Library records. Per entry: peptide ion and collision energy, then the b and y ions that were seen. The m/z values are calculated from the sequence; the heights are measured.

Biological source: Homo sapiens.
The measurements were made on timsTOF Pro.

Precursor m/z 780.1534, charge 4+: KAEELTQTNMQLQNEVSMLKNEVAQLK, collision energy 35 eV
400.7111	100	b7^2+
451.2349	41	b8^2+
458.2245	93	b4
459.2926	48	y4
508.2564	61	b9^2+
521.8164	43	y9^2+
571.3086	52	b5
573.7766	66	b10^2+
672.3563	40	b6
744.9081	31	y13^2+
800.4149	31	b7
801.4465	60	y7
801.9296	35	y14^2+
865.9589	60	y15^2+
901.4625	19	b8
922.5009	45	y16^2+
929.5414	29	y8
986.5302	57	y17^2+
1015.5055	30	b9
1052.0504	48	y18^2+
1109.0719	39	y19^2+
1159.5958	46	y20^2+
1274.6045	19	b11

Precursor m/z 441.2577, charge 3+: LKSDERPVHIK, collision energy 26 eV
260.1969	65	y2
287.1476	28	b5^2+
397.2558	49	y3
439.7640	52	y7^2+
444.2453	20	b4
496.3242	52	y4
497.2774	85	y8^2+
531.7881	12	b9^2+
540.7935	100	y9^2+
588.3302	48	b10^2+
593.3770	34	y5
604.8409	58	y10^2+
749.4781	33	y6
878.5207	52	y7
993.5476	6	y8
1062.5691	23	b9
1080.5796	18	y9

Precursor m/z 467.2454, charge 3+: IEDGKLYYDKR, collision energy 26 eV
303.2139	50	y2
418.2408	64	y3
579.3011	88	y9^2+
581.3042	100	y4
643.8224	72	y10^2+
744.3675	76	y5
857.4516	43	y6

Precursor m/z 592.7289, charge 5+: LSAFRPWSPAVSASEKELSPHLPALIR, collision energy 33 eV
288.2030	58	y2
472.3242	26	y4
569.3770	98	y5
672.3828	98	b6
682.4610	31	y6
819.5200	91	y7
830.9727	45	y15^2+
874.4887	81	y16^2+
916.5727	17	y8
922.4705	100	b17^2+
1245.7313	18	y11

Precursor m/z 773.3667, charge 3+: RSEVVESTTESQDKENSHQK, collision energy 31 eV
350.6848	100	b6^2+
571.3198	20	b5
700.3624	18	b6
870.4428	42	y7
989.4898	7	b9
1118.5323	7	b10
1205.5645	34	b11

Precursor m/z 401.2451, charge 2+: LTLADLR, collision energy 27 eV
288.2030	50	y2
403.2299	28	y3
474.2671	57	y4
587.3511	100	y5
688.3988	86	y6